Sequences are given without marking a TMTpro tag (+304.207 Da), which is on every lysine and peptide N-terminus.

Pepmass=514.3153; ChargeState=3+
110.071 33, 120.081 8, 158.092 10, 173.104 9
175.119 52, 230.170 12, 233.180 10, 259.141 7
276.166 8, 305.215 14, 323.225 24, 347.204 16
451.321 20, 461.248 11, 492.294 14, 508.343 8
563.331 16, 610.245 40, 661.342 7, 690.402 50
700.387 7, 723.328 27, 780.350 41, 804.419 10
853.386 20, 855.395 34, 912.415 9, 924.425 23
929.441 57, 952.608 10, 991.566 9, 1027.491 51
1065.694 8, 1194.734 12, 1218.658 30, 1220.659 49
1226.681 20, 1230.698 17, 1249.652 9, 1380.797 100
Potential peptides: {"KNTIEATR": "90%"}
Calculated mass: 1539.9230 Da | Precursor mass error: +0.7 ppm | Cleavages seen: 6 of 7 | Precursor neutral mass: 1539.924 Da | Residues whose order the peaks leave open: N2-T3
Assigned peaks: 158.09 y1-NH3, 175.12 y1, 259.14 y2-NH3, 276.17 y2, 305.22 whole tag, 347.20 y3, 804.42 y7, 952.61 b3, 1065.69 b4, 1194.73 b5

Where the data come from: Sampled organism(s): Mus musculus. Sample details: strain: C57BL/6J; genotype: wild type; mixed in run: ages 6, 15, 24 and 30 months. The digesting enzyme was trypsin. Spectra from Orbitrap Fusion Lumos.